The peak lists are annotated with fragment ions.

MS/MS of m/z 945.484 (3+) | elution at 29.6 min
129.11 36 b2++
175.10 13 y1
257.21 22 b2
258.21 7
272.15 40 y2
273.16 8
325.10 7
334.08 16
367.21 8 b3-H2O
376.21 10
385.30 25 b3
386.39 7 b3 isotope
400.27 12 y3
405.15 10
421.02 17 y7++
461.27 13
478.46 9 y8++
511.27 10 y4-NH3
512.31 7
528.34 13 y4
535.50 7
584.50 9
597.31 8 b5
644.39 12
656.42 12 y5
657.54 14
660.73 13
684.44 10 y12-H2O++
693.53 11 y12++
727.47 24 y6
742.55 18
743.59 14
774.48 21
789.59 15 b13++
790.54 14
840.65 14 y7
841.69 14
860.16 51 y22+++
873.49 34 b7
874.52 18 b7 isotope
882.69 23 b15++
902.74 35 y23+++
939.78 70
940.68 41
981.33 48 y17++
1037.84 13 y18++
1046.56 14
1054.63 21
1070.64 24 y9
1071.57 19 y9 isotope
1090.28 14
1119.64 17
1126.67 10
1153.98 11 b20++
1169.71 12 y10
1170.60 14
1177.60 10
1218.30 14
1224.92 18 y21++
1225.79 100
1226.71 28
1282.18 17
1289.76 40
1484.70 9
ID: KKKPDYLPYAEDESVDDLAQQKPR selected as M+1 (0.70)
Neutral mass: 2833.430 Da (M+1 peak)

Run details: Sample species: Mus musculus. Experimental condition: strain: TX1072 female embryonic stem cell line or derived clone; material: embryonic stem cell nuclear extract; extract: anti-FLAG immunoprecipitation, on-bead digest. Digestion of the proteins employed trypsin. MS/MS on Orbitrap Fusion, fragmentation by HCD. MS2 resolution: low (0.5 m/z tolerance).